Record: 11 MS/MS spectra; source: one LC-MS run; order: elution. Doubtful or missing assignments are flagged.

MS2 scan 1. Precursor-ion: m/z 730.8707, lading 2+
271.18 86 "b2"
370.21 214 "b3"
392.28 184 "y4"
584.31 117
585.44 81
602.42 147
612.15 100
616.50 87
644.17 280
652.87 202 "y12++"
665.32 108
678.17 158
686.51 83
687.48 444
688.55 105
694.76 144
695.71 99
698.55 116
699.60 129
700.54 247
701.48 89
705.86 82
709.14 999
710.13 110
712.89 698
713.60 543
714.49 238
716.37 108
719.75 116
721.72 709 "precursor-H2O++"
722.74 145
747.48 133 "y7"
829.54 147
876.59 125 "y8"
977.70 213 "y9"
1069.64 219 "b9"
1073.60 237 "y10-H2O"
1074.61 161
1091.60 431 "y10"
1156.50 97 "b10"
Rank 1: [+43.0058]-INVNTENQISSAK, probability 90%
Precursor mass error: +0.1 ppm; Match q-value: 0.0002; Species: Bacillus subtilis; Observed mass: 1459.727 Da

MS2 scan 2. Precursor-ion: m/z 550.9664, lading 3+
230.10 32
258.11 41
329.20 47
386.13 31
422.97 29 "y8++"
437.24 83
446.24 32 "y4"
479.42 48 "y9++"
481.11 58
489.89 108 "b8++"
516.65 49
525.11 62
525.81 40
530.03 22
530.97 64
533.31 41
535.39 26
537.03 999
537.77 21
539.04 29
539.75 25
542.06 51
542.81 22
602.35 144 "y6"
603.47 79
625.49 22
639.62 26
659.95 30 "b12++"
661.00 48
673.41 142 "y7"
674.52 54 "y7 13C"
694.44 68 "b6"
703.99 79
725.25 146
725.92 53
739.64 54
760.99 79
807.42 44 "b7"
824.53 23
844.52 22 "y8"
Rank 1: NHEALEIK[+43.0058]AGVIEGK, probability 40%
Observed mass: 1649.877 Da

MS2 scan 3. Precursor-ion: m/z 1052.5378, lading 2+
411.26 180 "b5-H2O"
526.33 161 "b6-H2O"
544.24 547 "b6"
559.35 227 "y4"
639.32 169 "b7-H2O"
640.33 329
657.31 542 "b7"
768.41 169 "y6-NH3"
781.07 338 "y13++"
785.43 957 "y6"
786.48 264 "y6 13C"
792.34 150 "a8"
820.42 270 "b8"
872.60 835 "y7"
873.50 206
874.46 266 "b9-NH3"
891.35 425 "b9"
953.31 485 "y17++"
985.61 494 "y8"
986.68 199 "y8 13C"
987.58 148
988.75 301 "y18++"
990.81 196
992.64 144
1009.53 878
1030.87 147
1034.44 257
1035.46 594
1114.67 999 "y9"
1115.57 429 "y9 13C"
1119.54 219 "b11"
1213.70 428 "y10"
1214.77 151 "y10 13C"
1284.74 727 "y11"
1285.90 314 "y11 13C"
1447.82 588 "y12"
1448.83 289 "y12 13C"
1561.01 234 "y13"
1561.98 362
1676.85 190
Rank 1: [+57.0215]-AAGATDIYAVELSPERQQK, probability 60%
Observed mass: 2103.061 Da

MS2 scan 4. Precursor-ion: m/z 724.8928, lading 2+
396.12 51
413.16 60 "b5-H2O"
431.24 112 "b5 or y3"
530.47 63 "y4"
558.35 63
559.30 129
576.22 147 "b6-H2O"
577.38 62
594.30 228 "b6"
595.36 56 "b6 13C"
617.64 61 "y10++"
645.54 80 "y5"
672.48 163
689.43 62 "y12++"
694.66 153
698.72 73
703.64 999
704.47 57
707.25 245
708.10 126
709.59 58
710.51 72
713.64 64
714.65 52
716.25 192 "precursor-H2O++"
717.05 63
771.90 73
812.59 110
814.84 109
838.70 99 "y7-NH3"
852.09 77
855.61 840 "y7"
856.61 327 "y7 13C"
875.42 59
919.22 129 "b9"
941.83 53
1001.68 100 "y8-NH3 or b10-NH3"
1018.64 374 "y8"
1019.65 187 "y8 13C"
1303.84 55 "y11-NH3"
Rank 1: AGSSQYPIDVLK[+43.0058]K, probability 60%
Observed mass: 1447.771 Da

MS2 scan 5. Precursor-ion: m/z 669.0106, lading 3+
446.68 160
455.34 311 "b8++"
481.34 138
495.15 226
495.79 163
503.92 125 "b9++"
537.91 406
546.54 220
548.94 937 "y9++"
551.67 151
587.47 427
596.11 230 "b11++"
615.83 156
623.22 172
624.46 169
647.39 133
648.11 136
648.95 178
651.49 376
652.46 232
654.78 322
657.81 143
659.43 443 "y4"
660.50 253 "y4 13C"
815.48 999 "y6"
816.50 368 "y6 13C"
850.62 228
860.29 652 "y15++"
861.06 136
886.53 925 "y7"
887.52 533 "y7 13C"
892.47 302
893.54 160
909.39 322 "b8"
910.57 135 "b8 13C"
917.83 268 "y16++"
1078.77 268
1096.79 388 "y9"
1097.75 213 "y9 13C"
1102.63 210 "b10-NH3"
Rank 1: K[+43.0058]DGSLHVEPIAGVYWYK, probability 45%; else [+43.0058]-KDGSLHVEPIAGVYWYK, probability 40%
The fragments leave the site open.
Species: Bacillus subtilis; Observed mass: 2004.010 Da

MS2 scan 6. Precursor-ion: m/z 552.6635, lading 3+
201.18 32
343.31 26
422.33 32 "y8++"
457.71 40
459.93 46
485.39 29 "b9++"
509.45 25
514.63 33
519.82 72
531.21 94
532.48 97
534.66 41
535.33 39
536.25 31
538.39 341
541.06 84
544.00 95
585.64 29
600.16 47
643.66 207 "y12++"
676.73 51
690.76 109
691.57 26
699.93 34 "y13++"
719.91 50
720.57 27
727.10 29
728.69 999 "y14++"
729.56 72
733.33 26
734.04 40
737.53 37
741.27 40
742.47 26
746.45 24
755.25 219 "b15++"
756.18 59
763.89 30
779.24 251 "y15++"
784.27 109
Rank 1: VTGLSK[+43.0058]LARAVEAVAK, probability 85%
Precursor mass error: -2.6 ppm; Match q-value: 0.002; Species: Bacillus subtilis; Observed mass: 1654.969 Da

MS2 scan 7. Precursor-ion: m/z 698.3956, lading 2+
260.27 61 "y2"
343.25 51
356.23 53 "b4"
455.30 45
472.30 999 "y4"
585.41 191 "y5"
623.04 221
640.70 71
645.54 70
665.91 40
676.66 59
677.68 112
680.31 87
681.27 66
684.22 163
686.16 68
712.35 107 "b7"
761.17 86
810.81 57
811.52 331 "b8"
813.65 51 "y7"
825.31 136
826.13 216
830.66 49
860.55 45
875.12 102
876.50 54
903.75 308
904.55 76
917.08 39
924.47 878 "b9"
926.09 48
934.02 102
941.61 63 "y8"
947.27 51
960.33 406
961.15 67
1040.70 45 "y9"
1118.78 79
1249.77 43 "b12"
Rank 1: [+43.0058]-VAAAVQEVLPDIK, probability 85%
Precursor mass error: -0.2 ppm; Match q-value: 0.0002; Species: Bacillus subtilis; Observed mass: 1394.777 Da

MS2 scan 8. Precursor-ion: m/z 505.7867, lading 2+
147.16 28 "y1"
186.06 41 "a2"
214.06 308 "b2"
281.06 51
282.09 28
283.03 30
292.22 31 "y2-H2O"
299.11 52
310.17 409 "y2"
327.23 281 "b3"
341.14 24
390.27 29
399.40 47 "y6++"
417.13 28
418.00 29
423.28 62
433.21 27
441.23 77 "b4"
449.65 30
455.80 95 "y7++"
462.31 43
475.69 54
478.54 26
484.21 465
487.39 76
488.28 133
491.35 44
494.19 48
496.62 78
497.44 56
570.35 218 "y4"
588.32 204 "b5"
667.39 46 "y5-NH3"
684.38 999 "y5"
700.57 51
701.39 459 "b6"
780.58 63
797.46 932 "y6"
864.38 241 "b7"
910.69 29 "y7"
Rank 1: [+43.0058]-GILNFLYK, probability 90%
Precursor mass error: -0.8 ppm; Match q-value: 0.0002; Species: Bacillus subtilis; Observed mass: 1009.559 Da

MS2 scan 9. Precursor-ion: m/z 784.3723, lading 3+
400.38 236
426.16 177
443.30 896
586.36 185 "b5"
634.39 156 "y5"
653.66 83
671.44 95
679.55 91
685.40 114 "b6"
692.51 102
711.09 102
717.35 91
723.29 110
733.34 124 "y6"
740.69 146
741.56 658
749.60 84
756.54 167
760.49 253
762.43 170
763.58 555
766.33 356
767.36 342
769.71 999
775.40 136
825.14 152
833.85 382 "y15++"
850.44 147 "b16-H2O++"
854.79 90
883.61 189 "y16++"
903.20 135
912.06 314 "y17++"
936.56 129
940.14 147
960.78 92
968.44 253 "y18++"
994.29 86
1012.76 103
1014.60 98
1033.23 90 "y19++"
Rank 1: [+43.0058]-NEEIGVGFNAATGEWVNMIEK, probability 35%
Observed mass: 2350.095 Da

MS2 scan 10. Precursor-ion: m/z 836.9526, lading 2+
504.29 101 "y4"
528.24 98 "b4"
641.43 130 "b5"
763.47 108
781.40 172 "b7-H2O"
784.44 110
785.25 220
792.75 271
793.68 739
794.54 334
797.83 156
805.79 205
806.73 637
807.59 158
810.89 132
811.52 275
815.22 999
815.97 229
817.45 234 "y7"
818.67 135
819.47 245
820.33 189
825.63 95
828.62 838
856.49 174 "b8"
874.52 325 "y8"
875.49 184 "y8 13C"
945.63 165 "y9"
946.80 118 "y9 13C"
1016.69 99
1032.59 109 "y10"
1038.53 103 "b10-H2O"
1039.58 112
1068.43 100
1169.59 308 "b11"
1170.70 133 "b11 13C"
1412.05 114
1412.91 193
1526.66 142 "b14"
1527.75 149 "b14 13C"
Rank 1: [+43.0058]-EILELSAGSIIELDK, probability 85%
Precursor mass error: -1.5 ppm; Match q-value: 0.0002; Species: Bacillus subtilis; Observed mass: 1671.891 Da

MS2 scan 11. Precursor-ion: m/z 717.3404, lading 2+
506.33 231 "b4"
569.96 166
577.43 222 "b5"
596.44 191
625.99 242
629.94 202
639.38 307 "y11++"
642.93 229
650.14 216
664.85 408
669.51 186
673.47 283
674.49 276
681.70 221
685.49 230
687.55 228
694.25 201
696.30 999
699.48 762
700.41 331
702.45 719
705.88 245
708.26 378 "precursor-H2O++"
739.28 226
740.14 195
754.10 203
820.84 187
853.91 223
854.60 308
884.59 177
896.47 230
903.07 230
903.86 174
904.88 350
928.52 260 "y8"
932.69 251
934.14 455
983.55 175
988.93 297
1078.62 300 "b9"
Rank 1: [+43.0058]-LEGYAEC[+57.0215]IVSHL, probability 30%
Observed mass: 1432.666 Da

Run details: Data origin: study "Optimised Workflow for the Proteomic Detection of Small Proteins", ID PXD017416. The analysed material came from Bacillus subtilis subsp. subtilis str. 168. It compares small protein enrichment on small-pore solid phase material, alternative proteases to trypsin (Lys-C, Arg-C, chymotrypsin) and a proteogenomic search database, and applies the protocol to cells grown under 14 conditions. Sample details: strain: 168 trp+; material: cells; extract: Lys-C digest; method: LTQ Orbitrap Elite, CID. The enzyme used for digestion was trypsin. Fragmentation type: CID. Fragment masses are of low resolution, good to about 0.5 m/z.